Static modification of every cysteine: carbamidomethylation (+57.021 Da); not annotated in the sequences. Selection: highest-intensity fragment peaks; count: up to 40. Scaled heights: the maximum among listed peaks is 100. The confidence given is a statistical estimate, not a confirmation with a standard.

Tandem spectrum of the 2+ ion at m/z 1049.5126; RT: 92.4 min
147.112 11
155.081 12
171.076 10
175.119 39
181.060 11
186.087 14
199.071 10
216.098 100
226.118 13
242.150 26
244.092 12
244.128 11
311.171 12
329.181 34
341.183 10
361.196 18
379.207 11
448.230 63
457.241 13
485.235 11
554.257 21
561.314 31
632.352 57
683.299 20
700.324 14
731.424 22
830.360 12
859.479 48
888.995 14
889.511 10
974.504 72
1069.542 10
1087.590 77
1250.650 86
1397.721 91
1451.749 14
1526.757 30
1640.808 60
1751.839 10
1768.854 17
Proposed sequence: SQLQNEFYLDQVALSWR selected as M+1 (probable, 90%)
Molecular formula: C95H141N25O29 | Calculated monoisotopic mass: 2096.0327 Da | Source protein: Collagen alpha-2(VI) chain (COL6A2, P12110) | Organism: Homo sapiens | Neutral mass: 2097.011 Da (M+1 peak)
Peaks accounted for: 175.119 y1, 199.071 b2-NH3, 216.098 b2, 242.150 int QL, 244.092 int NE, 311.171 b3-H2O, 329.181 b3, 361.196 y2, 448.230 y3, 457.241 b4, 485.235 int LQNE, 554.257 b5-NH3, 561.314 y4, 632.352 y5, 683.299 b6-NH3, 700.324 b6, 731.424 y6, 830.360 b7-NH3, 859.479 y7, 974.504 y8, 1087.590 y9, 1250.650 y10, 1397.721 y11, 1526.757 y12, 1640.808 y13, 1751.839 y14-NH3, 1768.854 y14

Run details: Sample: Homo sapiens. Sample details: material: lung tissue; clinical group: adjacent non-malignant lung tissue; method: nanoLC-MS/MS, Q Exactive Plus, data-dependent, label-free. Acquired with HCD fragmentation.